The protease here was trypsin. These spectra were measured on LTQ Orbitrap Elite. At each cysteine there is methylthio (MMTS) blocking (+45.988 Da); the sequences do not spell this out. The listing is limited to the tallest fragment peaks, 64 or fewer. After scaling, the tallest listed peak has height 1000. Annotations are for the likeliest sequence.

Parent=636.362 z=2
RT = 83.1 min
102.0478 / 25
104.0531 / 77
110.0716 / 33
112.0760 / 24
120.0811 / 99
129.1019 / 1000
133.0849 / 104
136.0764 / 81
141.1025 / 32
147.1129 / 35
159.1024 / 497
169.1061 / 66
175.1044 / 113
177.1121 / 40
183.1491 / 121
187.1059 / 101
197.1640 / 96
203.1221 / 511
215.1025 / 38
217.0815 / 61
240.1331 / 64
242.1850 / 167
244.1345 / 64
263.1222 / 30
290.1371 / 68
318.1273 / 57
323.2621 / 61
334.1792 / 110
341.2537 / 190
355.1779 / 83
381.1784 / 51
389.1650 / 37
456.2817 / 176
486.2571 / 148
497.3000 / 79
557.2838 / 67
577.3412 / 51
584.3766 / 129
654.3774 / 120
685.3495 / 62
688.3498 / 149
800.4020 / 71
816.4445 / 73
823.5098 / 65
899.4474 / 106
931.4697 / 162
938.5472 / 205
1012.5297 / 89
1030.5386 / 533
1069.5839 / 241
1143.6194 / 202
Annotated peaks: 334.1792 [y3], 688.3498 [y6], 816.4445 [y7], 931.4697 [y8], 1030.5386 [y9], 1143.6194 [y10], 242.1850 [b2], 341.2537 [b3], 456.2817 [b4], 584.3766 [b5], 938.5472 [b8], 1069.5839 [b9], 1012.5297 [y9-H2O], 355.1779 [internal PAW], 389.1650 [internal AWM], 104.0531 [imm. M]
Best hit: KLVDKPAWMAL
Estimated confidence: toss-up
Not ruled out: KIVDKPAWMAL (toss-up)
Leucine and isoleucine cannot be told apart here.